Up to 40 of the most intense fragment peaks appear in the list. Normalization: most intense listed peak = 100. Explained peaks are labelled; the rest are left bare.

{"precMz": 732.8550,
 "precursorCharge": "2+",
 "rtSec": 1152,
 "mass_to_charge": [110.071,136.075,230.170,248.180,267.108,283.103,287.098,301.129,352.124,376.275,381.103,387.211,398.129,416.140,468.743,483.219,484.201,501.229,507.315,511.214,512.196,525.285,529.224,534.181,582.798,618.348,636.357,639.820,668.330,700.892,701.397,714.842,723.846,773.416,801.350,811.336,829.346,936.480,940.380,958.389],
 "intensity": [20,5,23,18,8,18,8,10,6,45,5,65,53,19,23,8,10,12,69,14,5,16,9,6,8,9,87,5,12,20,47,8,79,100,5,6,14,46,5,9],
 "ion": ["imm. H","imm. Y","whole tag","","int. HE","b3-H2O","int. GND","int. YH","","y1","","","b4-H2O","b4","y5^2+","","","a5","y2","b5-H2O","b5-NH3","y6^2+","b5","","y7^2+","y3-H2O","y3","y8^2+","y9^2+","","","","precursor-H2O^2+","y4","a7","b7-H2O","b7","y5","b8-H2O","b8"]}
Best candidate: EGNDLYHEMK(+229.16)
Est. probability: 99%
Theoretical neutral mass: 1463.6918 Da | Error: +2.5 ppm | Matched intensity: 79% | Bond coverage: 9 of 9

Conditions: The specimen is from Oceanidesulfovibrio marinus. Sample conditions: run type: fraction series; strain: CS1; material: cells. The proteins underwent trypsin digestion. Note that the data were acquired on Q Exactive Plus with HCD fragmentation.